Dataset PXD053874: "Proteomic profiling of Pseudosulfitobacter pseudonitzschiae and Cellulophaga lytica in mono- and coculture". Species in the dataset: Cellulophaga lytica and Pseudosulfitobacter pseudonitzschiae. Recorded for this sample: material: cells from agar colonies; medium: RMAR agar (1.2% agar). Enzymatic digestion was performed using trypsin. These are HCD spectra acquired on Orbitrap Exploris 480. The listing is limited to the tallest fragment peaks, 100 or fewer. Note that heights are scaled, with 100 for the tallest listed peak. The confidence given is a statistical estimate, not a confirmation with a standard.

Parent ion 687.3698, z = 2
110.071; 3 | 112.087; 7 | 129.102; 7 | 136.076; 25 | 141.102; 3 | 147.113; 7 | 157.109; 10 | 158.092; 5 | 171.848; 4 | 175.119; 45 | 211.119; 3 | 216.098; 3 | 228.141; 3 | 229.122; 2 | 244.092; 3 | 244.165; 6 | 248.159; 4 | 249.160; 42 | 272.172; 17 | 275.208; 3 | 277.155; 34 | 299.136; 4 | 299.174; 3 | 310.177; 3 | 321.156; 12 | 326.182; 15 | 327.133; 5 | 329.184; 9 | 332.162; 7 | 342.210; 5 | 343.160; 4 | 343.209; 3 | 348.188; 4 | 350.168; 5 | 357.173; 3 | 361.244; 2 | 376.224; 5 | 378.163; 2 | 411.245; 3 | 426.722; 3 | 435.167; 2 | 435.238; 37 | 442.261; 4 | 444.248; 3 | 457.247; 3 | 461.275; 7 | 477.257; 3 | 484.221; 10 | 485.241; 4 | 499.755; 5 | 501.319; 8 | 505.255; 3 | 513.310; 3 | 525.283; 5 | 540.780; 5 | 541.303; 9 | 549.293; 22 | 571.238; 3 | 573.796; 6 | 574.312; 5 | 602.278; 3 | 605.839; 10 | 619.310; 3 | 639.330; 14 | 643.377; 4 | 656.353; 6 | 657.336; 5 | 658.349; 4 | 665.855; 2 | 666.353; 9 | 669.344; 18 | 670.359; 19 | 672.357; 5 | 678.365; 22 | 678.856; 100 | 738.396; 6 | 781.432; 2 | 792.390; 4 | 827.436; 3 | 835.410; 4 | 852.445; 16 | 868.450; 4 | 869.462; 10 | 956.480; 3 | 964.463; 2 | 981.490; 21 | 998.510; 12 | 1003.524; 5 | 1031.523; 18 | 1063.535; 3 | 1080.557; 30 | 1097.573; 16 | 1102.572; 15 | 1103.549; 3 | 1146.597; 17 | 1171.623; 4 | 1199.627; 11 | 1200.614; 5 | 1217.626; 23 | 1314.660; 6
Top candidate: YIVENVNNRPR
Est. probability: 99%
Runners-up: none
Modifications: none; Chemical formula: C59H96N20O18; Calculated monoisotopic mass: 1372.7211 Da; Precursor error: +2.8 ppm; Explained intensity: 61%; Bond coverage: 8 of 10; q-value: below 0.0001; Protein's organism: Cellulophaga lytica; Observed mass: 1372.725 Da
Ion assignments: 112.09 = imm(R-NH3), 136.08 = imm(Y), 157.11 = y1-H2O, 158.09 = y1-NH3, 175.12 = y1, 216.10 = int(EN-CO), 244.09 = int(EN), 249.16 = a2, 272.17 = y2, 277.16 = b2, 343.16 = int(VEN), 376.22 = b3, 411.25 = y3-NH3, 426.72 = y7-NH3++, 435.24 = y7++, 499.76 = y8++, 525.28 = y4-NH3, 540.78 = y9-NH3++, 549.29 = y9++, 602.28 = b5-NH3, 605.84 = y10++, 619.31 = b5, 639.33 = y5-NH3, 656.35 = y5, 678.37 = precursor-H2O++, 678.86 = precursor-NH3++, 738.40 = y6-NH3, 852.45 = y7-NH3, 869.46 = y7, 981.49 = y8-NH3, 998.51 = y8, 1080.56 = y9-NH3, 1097.57 = y9, 1102.57 = b9, 1171.62 = a10, 1199.63 = b10